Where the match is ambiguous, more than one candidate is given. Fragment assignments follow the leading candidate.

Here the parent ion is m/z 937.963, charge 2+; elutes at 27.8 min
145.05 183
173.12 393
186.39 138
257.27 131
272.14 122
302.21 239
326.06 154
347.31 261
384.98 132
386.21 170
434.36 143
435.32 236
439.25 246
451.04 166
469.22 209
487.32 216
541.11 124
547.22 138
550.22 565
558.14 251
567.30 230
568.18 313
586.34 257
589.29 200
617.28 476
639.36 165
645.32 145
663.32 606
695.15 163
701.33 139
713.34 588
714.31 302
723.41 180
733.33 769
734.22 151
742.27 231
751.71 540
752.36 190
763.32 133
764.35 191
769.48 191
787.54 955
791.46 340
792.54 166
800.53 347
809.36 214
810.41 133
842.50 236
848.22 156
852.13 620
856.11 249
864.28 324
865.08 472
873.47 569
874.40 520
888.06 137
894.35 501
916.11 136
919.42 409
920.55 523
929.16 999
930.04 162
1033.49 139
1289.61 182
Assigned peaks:
145.05 a2
173.12 b2
302.21 b3
347.31 y3
469.22 b6-H2O
487.32 b6
568.18 b7-H2O
586.34 b7
589.29 y6
639.36 b8-H2O
645.32 y14(2+)
695.15 y15(2+)
723.41 y16(2+)
733.33 y8
734.22 y8 M+1
787.54 y18(2+)
800.53 b19(2+)
842.50 b10
848.22 y9
852.13 y19(2+)
865.08 b20(2+)
929.16 parent-H2O(2+)
1033.49 y11
1289.61 y14
Potential peptides:
1. TAEAGGVAGKGQDGSGGKAEK (0.99)
PTMs: none
Elemental formula: C75H127N25O31
Matched intensity: 42%
Backbone bonds with an ion: 12 of 20
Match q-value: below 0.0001
Measured neutral mass: 1873.911 Da
Order not shown by the fragments: T1-A2, A4-G5, A8-K10, G11-Q12, G14-S15, G16-K18

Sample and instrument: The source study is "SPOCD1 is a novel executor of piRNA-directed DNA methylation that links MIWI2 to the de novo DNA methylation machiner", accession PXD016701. The biological material was derived from Mus musculus. Recorded for this sample: material: foetal testis; time: embryonic day 16.5; genotype: wild type; treatment: benzonase; extract: anti-HA immunoprecipitation. Proteins were cut into peptides with trypsin. Run on Orbitrap Fusion Lumos, fragmented with HCD. Fragment m/z values are accurate only to about 0.5.